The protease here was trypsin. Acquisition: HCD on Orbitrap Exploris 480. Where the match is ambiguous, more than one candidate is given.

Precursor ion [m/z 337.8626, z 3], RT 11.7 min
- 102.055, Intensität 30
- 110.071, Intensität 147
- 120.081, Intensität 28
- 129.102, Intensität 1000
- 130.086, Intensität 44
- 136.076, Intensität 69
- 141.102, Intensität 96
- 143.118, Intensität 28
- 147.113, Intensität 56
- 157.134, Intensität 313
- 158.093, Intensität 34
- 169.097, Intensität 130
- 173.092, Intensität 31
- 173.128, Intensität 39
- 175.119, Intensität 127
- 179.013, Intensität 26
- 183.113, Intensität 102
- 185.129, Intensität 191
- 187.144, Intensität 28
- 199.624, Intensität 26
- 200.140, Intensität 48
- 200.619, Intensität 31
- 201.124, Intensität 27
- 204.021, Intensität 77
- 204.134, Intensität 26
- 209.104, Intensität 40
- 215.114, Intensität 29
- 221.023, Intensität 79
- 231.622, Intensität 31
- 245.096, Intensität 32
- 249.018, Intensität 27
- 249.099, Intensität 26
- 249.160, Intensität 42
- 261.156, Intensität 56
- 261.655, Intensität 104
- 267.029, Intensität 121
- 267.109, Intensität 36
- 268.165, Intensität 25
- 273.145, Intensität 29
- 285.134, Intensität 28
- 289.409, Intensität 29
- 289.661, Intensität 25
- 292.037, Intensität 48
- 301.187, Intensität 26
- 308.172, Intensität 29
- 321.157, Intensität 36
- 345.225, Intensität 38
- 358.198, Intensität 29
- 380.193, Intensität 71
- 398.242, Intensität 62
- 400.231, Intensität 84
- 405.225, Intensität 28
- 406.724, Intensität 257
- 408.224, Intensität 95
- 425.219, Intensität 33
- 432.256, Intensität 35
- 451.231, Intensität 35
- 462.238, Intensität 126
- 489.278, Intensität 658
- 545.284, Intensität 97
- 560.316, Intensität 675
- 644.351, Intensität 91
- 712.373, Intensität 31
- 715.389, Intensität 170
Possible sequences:
* AKPAVHFGGK, firm
Mods: none; Chemical formula: C47H74N14O11; Monoisotopic mass: 1010.5661 Da; Error: -0.2 ppm; Share of listed intensity explained: 38%; Bonds covered: 8 of 9; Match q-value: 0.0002; Stretches of unproven order: A1-K2
Ions assigned: 147.113 [y_1], 204.134 [y_2], 261.156 [y_3], 408.224 [y_4], 545.284 [y_5], 273.145 [y_5++], 644.351 [y_6], 715.389 [y_7], 358.198 [y_7++], 406.724 [y_8++], 200.140 [b_2], 129.102 [y_1-H2O], 130.086 [y_1-NH3], 183.113 [b_2-NH3], 268.165 [internal-PAV], 308.172 [internal-AVH], 405.225 [internal-PAVH], 110.071 [imm H], 120.081 [imm F]